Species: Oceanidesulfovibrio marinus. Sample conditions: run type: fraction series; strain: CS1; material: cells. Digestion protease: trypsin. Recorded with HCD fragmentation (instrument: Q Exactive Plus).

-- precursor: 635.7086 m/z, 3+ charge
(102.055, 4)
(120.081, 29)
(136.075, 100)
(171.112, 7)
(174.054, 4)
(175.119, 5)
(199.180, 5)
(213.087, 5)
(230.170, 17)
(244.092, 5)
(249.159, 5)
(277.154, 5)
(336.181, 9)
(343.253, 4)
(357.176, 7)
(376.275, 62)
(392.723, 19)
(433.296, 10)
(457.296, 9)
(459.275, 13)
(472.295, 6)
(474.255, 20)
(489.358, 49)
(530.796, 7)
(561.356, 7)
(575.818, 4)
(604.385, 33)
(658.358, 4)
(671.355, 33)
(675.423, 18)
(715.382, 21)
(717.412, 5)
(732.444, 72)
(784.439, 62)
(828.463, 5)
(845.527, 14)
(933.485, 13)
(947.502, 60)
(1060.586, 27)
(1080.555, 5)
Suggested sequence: (+229.16)-TQPDIYLLGADLK(+229.16)
Assignment confidence: 99%
Modified residues: a TMT 6/10/11-plex tag on the N-terminus and a TMT 6/10/11-plex tag on K13
Calculated monoisotopic mass: 1904.1025 Da
Precursor error: +0.8 ppm
Explained intensity: 75%
Backbone bonds with an ion: 10 of 12
Residues the ladder does not order: T1-Q2, P3-D4
Ion assignments:
376.275: y1
489.358: y2
604.385: y3
675.423: y4
732.444: y5
845.527: y6
459.275: b2
671.355: b4
784.439: b5
947.502: b6
1060.586: b7
171.112: int LG
213.087: int PD
244.092: int GAD
249.159: int IY-CO
277.154: int IY
357.176: int LGAD
136.075: Imm-Y
230.170: tag ion
Further peaks fit a co-eluting peptide: (+229.16)-NIPYSEFLGALNQGR/3 at m/z 636.68, with y1 175.119, b2 457.296, y6 658.358, y7 715.382, b4 717.412, y8 828.463, b6 933.485, b7 1080.555